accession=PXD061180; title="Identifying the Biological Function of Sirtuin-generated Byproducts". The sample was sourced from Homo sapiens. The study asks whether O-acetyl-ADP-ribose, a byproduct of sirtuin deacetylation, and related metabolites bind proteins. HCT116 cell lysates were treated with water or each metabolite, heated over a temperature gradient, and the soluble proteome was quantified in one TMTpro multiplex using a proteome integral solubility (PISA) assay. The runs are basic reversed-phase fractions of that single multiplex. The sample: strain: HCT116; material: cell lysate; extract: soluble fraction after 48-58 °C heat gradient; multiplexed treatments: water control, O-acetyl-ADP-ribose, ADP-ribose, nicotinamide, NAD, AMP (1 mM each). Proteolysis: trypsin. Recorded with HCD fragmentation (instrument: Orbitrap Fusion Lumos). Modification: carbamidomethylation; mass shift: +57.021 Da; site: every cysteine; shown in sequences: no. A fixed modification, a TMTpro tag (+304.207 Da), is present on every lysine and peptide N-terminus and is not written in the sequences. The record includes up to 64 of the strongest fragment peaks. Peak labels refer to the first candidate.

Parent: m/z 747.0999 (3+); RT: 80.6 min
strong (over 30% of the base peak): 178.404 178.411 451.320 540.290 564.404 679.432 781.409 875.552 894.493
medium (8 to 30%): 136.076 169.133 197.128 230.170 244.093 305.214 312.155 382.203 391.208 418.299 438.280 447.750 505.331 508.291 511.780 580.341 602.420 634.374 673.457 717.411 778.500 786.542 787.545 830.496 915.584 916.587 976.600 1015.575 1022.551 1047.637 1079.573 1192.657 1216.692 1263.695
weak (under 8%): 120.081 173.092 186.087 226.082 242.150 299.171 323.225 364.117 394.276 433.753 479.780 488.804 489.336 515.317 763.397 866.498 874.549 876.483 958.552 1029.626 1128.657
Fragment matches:
875.552,y5
781.409,b4
679.432,y3
451.320,y1
564.404,y2
894.493,b5
1079.573,b7
634.374,b3
418.299,b1
976.600,y6
438.280,y5(2+)
169.133,int(PV-CO)
1022.551,b6
312.155,int(PVD)
778.500,y4
1047.637,y7
1192.657,b8
505.331,b2
1015.575,b7-CH4SO
1263.695,b9
305.214,whole tag
717.411,b4-CH4SO
197.128,int(PV)
830.496,b5-CH4SO
1128.657,b8-CH4SO
242.150,int(IQ)
1029.626,y7-H2O
866.498,a5
488.804,y6(2+)
515.317,y7-H2O(2+)
186.087,int(QG)
763.397,b4-H2O
173.092,int(AT)
299.171,int(IQG)
876.483,b5-H2O
364.117,int(SEM[Oxidation])
958.552,b6-CH4SO
Top hit: ISEM[Oxidation]IQGLATPVDLK
Assignment confidence: firm
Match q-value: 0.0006 | Neutral mass: 2238.278 Da